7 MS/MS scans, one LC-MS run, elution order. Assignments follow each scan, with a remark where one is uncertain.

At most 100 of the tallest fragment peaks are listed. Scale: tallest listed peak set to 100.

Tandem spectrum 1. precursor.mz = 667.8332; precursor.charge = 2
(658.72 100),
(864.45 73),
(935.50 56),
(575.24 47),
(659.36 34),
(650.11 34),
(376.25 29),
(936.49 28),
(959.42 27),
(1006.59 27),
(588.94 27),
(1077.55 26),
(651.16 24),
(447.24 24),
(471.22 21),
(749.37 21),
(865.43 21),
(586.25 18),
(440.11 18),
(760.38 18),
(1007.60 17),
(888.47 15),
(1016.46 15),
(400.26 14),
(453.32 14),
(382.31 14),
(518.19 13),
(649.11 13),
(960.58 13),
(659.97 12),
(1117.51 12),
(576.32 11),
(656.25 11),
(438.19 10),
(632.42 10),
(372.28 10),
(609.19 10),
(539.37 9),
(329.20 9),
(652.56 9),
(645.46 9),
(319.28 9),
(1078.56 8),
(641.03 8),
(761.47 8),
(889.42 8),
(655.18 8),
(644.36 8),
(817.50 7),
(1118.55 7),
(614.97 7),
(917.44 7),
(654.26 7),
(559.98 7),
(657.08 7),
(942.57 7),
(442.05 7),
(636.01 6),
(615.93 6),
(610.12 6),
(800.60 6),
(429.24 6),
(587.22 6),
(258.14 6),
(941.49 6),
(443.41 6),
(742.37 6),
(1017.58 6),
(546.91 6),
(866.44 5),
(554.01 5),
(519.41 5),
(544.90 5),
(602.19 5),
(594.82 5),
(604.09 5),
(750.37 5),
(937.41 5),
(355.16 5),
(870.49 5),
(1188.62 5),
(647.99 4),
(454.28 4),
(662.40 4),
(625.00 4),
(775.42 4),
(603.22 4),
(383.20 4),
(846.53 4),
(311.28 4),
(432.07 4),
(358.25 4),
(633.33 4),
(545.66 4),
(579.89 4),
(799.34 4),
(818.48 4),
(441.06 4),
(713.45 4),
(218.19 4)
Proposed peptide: SAVAAADSSGAAGTAK (confidence 0.99)
Molecular formula: C53H91N17O23; Theoretical neutral mass: 1333.6474 Da; Source protein: Ankyrin_repeats_(Many_copies)/Ankyrin_repeats_(3_ copies)/Ankyrin_repeat_-_putative (LINF_050011500, A0A6L0WLY3); Stretches of unproven order: S1-A2
Peak assignments: precursor-H2O^2 658.72 | y(10) 864.45 | y(11) 935.50 | y(7) 575.24 | y(4) 376.25 | y(11)+i 936.49 | b(12) 959.42 | y(12) 1006.59 | y(14)^2 588.94 | y(13) 1077.55 | y(5) 447.24 | b(6) 471.22 | y(9) 749.37 | y(10)+i 865.43 | b(7) 586.25 | b(9) 760.38 | y(12)+i 1007.60 | b(11) 888.47 | b(13) 1016.46 | b(5) 400.26 | b(6)-H2O 453.32 | b(5)-H2O 382.31 | y(6) 518.19 | b(12)+i 960.58 | b(14) 1117.51 | y(7)+i 576.32 | a(5) 372.28 | y(13)^2 539.37 | b(4) 329.20 | y(3) 319.28 | y(13)+i 1078.56 | b(9)+i 761.47 | b(11)+i 889.42 | y(8)-H2O 644.36 | b(10) 817.50 | b(14)+i 1118.55 | y(11)-H2O 917.44 | y(5)-H2O 429.24 | b(7)+i 587.22 | b(3) 258.14 | b(12)-H2O 941.49 | b(9)-H2O 742.37 | b(13)+i 1017.58 | y(9)+i 750.37 | b(11)-H2O 870.49 | b(15) 1188.62 | y(8) 662.40 | b(5)-H2O+i 383.20 | b(4)-H2O 311.28 | y(4)-H2O 358.25 | b(10)-H2O 799.34 | b(10)+i 818.48 | y(2) 218.19

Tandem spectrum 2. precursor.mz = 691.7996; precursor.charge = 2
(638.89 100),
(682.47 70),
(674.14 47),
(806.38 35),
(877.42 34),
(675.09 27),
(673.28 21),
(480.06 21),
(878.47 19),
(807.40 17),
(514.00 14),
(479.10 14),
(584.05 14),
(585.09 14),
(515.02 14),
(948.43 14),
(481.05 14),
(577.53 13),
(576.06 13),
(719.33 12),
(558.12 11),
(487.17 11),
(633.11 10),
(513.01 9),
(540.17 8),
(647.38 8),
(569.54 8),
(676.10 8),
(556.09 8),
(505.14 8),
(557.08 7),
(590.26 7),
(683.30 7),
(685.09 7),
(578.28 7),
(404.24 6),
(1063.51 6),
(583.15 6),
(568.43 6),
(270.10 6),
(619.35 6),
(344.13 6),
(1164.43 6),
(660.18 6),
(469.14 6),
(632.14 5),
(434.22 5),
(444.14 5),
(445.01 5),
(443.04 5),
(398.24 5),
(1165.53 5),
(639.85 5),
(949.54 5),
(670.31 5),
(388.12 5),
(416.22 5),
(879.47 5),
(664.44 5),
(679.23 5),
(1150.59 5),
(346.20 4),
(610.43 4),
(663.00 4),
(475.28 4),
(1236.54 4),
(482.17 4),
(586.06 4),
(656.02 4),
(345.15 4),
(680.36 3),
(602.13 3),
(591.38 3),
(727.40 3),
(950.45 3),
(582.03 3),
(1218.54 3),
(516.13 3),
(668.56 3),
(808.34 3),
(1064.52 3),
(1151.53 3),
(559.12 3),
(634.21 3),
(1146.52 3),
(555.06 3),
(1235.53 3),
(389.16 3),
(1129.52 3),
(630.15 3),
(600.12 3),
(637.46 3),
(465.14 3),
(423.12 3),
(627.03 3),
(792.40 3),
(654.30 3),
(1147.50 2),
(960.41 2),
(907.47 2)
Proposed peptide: SGSSDAASEDAWAK with an M+1 precursor (confidence 0.99)
Molecular formula: C56H84N16O25; Theoretical neutral mass: 1380.5794 Da; Source protein: U3 small nucleolar RNA-associated protein 6 N-terminal domain-containing protein (LINJ_35_1980, A4IB97); Stretches of unproven order: S1-S3
Peak assignments: y(13)-H2O^2 638.89 | precursor-H2O^2 682.47 | y(7) 806.38 | y(8) 877.42 | y(8)+i 878.47 | y(7)+i 807.40 | y(9) 948.43 | y(11)^2 or b(7) 576.06 | y(6) 719.33 | b(7)-H2O 558.12 | b(6)-H2O 487.17 | b(6) 505.14 | y(5) 590.26 | y(3) 404.24 | y(10) 1063.51 | b(12) 1164.43 | b(5) 434.22 | b(12)+i 1165.53 | y(9)+i 949.54 | b(5)-H2O 416.22 | y(11) 1150.59 | y(4) 475.28 | y(5)+i 591.38 | y(10)+i 1064.52 | y(11)+i 1151.53 | b(7)-H2O+i 559.12 | b(12)-H2O 1146.52 | b(13) 1235.53 | b(9) 792.40 | b(12)-H2O+i 1147.50 | b(11)-H2O 960.41 | b(10) 907.47

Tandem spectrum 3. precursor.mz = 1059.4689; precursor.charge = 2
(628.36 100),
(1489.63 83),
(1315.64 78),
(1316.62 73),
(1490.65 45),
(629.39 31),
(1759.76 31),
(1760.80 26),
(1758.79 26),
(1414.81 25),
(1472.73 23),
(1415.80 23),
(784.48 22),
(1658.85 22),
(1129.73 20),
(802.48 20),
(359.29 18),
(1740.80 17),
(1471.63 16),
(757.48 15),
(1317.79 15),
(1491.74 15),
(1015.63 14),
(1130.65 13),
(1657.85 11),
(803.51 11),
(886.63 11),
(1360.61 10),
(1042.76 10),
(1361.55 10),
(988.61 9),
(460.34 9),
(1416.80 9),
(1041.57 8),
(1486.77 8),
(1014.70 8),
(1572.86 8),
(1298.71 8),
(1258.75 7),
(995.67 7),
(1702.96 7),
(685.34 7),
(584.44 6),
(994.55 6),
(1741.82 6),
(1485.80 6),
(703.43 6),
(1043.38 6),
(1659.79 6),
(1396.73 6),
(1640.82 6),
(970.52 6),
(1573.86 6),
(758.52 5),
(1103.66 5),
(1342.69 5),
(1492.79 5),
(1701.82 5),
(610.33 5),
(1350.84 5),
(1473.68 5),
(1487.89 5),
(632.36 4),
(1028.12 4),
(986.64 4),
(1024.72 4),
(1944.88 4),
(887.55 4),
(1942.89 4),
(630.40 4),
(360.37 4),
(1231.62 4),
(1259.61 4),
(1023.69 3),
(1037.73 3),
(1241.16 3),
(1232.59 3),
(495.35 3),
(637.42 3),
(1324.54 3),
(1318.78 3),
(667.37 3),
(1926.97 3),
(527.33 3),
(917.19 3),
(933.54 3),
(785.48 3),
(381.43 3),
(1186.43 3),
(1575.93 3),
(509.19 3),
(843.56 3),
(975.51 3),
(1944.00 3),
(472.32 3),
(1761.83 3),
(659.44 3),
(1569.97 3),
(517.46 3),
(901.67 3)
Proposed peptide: GASAEESAVGEDQEEPATPSR with an M+1 precursor (confidence 0.99)
Molecular formula: C84H133N25O39; Theoretical neutral mass: 2115.9192 Da; Source protein: MIZ/SP-RING_zinc_finger_containing_protein_-_putative (LINF_290033000, A0A6L0XLB3); Stretches of unproven order: G1-E5, P16-A17, P19-S20
Peak assignments: y(6) 628.36 | b(15) 1489.63 | y(12) 1315.64 | y(12)+i 1316.62 | b(15)+i 1490.65 | y(6)+i 629.39 | b(18)+i 1759.76 | b(18) 1758.79 | y(13) 1414.81 | b(15)-NH3 1472.73 | y(13)+i 1415.80 | b(9)-H2O 784.48 | y(10) 1129.73 | b(9) 802.48 | y(3) 359.29 | b(18)-H2O 1740.80 | b(15)-H2O 1471.63 | y(7) 757.48 | y(10)+i 1130.65 | b(17) 1657.85 | b(9)+i 803.51 | y(8) 886.63 | b(14) 1360.61 | b(14)+i 1361.55 | b(11) 988.61 | y(4) 460.34 | y(9) 1014.70 | y(15) 1572.86 | y(12)-NH3 1298.71 | y(11) 1258.75 | b(8)-H2O 685.34 | y(14) 1485.80 | b(8) 703.43 | y(13)-H2O 1396.73 | b(17)-NH3 1640.82 | b(11)-H2O 970.52 | y(15)+i 1573.86 | y(7)+i 758.52 | b(12) 1103.66 | b(14)-H2O 1342.69 | y(16) 1701.82 | y(6)-H2O 610.33 | b(15)-NH3+i 1473.68 | b(7) 632.36 | y(8)+i 887.55 | b(20) 1942.89 | y(3)+i 360.37 | b(13) 1231.62 | y(11)+i 1259.61 | b(13)+i 1232.59 | b(6)-H2O 527.33 | b(9)-H2O+i 785.48 | b(20)+i 1944.00

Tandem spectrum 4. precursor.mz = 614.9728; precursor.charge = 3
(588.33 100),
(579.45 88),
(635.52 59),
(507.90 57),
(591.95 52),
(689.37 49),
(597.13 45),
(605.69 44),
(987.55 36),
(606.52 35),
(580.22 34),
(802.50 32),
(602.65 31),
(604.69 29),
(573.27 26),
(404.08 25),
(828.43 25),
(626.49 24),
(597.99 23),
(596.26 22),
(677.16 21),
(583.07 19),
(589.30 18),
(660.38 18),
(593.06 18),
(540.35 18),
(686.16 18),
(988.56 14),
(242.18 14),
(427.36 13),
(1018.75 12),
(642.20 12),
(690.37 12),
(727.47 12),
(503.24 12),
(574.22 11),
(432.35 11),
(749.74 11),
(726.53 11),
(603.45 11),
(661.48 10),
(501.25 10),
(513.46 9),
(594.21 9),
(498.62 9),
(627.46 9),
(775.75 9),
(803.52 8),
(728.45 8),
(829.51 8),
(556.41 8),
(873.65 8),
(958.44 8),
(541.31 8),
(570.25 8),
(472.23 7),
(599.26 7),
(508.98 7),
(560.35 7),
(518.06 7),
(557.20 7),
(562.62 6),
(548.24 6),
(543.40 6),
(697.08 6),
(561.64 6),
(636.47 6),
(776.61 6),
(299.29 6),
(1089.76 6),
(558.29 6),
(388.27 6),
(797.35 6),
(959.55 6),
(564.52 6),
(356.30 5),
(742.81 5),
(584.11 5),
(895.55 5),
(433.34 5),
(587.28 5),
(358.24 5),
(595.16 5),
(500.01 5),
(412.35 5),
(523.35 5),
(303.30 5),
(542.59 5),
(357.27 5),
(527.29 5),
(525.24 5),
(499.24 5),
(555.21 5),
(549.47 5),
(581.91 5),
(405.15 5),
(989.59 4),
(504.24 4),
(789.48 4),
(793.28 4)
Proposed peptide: AGEDVTSPAPQQTQSGIR with an M+1 precursor (confidence 0.99)
Molecular formula: C75H124N24O30; Theoretical neutral mass: 1840.8915 Da; Source protein: Probable eukaryotic initiation factor 4A (LINJ_35_3150, A4IBK1); Stretches of unproven order: A1-V5, P8-A9, P10-Q11, Q12-T13, G16-R18
Peak assignments: y(12)^2 635.52 | y(9)^2 507.90 | y(11)^2 591.95 | b(6) 573.27 | b(9) 828.43 | b(7) 660.38 | y(13)^2 686.16 | b(13)^2 or b(7)-H2O 642.20 | b(6)+i 574.22 | y(4) 432.35 | b(15)^2 749.74 | b(9)+i 829.51 | b(5) 472.23 | y(5) 560.35 | y(7) 789.48

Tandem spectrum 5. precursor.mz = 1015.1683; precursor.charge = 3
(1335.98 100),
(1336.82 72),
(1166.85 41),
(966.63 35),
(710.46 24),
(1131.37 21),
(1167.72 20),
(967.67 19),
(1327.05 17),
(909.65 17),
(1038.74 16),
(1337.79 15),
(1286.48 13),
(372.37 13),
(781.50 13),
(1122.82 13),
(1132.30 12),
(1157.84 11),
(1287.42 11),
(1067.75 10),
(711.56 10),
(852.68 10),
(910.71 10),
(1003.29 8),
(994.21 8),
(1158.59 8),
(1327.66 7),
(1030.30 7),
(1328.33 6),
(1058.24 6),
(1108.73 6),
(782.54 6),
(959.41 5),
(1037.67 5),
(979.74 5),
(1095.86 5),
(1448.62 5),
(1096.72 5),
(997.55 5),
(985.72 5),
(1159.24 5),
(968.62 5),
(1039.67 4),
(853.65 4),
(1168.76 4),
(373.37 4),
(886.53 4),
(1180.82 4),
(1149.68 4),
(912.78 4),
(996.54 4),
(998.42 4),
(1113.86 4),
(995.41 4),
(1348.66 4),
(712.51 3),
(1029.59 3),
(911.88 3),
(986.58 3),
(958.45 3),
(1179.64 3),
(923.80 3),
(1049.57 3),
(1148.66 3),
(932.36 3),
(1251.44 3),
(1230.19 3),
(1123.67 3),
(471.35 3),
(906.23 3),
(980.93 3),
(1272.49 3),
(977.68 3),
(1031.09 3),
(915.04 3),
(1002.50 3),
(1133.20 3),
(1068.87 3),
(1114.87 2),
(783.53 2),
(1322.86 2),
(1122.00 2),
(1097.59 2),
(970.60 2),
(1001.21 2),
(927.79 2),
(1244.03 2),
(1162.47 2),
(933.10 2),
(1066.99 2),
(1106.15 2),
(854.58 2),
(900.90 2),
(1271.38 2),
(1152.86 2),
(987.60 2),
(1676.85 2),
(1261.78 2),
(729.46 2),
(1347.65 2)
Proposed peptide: AN[+0.9840]EGESSASGTVEKPFDGVAAAGGAAPAAVPQK with an M+1 precursor (confidence 0.80); else ANEGESSASGTVEKPFDGVAAAGGAAPAAVPQK with an M+2 precursor (confidence 0.10)
Source protein: Hypothetical_protein_-_conserved (LINF_360032300, A0A6L0Y1Z0)
Peak assignments under the best match: y(29)^2 or y(16) 1335.98 | b(26)^2 1166.85 | y(11) 966.63 | y(7) 710.46 | y(11)+i 967.67 | y(29)-H2O^2 or b(30)-H2O^2 1327.05 | y(10) 909.65 | b(29)^2 1286.48 | y(3) 372.37 | y(8) 781.50 | b(25)-H2O^2 1122.82 | b(23)^2 or y(23)-H2O^2 1067.75 | y(7)+i 711.56 | y(9) 852.68 | y(10)+i 910.71 | y(13) 1108.73 | y(8)+i 782.54 | y(12) 1037.67 | y(9)+i 853.65 | b(14) 1348.66 | y(14) 1179.64 | b(28)^2 1251.44 | y(4) 471.35

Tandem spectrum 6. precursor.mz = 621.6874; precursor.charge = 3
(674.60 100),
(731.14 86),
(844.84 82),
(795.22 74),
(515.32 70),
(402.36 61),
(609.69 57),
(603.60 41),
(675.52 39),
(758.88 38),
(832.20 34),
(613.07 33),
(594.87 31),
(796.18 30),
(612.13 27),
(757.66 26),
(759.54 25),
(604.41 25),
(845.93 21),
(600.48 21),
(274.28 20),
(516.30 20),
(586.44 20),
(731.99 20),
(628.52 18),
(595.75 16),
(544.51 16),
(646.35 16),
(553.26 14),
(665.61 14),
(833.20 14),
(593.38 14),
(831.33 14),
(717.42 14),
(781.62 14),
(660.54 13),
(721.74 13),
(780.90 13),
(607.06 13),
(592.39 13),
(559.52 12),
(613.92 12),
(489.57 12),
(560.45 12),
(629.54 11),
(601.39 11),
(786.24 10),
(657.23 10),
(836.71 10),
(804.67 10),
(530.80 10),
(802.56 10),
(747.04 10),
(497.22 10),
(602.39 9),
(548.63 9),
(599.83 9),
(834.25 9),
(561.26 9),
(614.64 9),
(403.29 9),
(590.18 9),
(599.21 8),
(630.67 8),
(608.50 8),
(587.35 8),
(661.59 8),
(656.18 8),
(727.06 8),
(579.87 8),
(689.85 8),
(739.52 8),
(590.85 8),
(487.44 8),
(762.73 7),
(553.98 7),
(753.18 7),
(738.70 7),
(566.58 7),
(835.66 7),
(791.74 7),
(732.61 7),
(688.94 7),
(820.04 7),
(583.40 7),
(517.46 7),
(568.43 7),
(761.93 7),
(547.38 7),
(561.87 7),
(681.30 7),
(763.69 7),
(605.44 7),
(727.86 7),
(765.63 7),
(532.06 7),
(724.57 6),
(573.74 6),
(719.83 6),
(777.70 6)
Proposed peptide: LVEHIPISSEELLQVR with an M+1 precursor (confidence 0.99)
Molecular formula: C83H140N22O26; Theoretical neutral mass: 1861.0309 Da; Source protein: Domain_of_uncharacterized_function_(DUF4139)_-_pu tative (LINF_290028700, A0A6L0XIZ9); Stretches of unproven order: L1-I5, P6-I7, S9-E11
Peak assignments: b(12)^2 674.60 | b(13)^2 731.14 | b(15)^2 844.84 | b(14)^2 795.22 | y(4) 515.32 | y(3) 402.36 | y(2) 274.28 | y(4)+i 516.30 | y(5) 628.52 | b(5) 592.39 | b(7) 802.56 | y(3)+i 403.29 | y(6)-H2O 739.52 | y(8)^2 487.44

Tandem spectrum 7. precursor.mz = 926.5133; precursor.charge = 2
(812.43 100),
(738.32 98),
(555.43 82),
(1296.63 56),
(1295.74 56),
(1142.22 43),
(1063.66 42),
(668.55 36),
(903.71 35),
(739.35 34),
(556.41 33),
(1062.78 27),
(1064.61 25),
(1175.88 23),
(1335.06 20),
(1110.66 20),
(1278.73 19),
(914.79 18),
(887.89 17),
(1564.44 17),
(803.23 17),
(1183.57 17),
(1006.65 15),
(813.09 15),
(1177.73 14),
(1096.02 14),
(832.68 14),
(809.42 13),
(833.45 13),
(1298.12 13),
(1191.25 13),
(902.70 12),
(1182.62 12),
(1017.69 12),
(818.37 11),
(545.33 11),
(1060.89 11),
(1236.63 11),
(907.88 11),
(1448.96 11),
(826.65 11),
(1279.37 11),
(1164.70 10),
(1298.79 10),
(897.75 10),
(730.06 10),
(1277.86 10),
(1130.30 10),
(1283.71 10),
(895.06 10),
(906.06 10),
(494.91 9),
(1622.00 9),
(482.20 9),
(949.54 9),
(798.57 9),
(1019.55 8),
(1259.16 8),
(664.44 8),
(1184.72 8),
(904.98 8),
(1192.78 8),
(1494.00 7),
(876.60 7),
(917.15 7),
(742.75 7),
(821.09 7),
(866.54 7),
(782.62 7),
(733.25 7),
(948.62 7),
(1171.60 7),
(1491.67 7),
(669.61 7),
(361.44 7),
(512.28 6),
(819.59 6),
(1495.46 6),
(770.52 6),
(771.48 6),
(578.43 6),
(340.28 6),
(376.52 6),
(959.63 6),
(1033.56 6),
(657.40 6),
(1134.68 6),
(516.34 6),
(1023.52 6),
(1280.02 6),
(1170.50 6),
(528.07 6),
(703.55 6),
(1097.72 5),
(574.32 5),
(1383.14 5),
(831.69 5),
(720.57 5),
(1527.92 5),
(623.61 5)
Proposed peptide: LDFPTTLC[+57.0215]AYLPVAIR with an M+2 precursor (confidence 0.90)
Molecular formula: C86H136N20O23S; Theoretical neutral mass: 1848.9808 Da; Source protein: Hypothetical_protein_-_conserved (LINF_320019600, A0A6L0XWU9); Stretches of unproven order: L1-D2, P4-T5, P12-R16
Peak assignments: y(13)^2 738.32 | y(5) 555.43 | b(11)+i 1296.63 | b(11) 1295.74 | y(6) 668.55 | y(5)+i 556.41 | y(9) 1062.78 | y(10) 1175.88 | y(8) 902.70 | b(10) 1182.62 | b(10)-H2O 1164.70 | y(14) 1622.00 | b(9) 1019.55 | b(8) 948.62 | y(6)+i 669.61 | b(7)-H2O 770.52 | b(7)-NH3 771.48 | b(6)-H2O 657.40 | b(5) 574.32 | y(7) 831.69

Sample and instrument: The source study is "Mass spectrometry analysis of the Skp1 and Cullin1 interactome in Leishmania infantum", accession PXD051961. Sample from Leishmania infantum. Affinity purification–mass spectrometry was used to define the interactomes of the Cullin-1-RING ligase components SKP1 and CUL1 in Leishmania infantum promastigotes. Lines expressing endogenously tagged 3xmyc-mCherry::SKP1 or 3xmyc-mCherry::CUL1 (three replicates each) were immunoprecipitated with anti-myc beads and compared to the untagged parental Cas9 T7 line (two replicates) as a negative control. Promastigote NP-40 lysates (20 mg protein) immunoprecipitated with anti-myc beads, on-bead trypsin digestion, C18 StageTip desalting; EASY-nLC PicoFrit C18 65 min gradient, Orbitrap Velos DDA top20 CID; Proteome Discoverer/Sequest. Sample details: material: promastigote cells; genotype: 3xmyc-mCherry::SKP1 tagged; treatment: anti-myc pull-down, bait SKP1; extract: anti-myc immunoprecipitate, on-bead tryptic digest. Digestion enzyme: trypsin. Note that the data were acquired on LTQ Orbitrap Velos with CID fragmentation. Fragment tolerance: 0.5 m/z.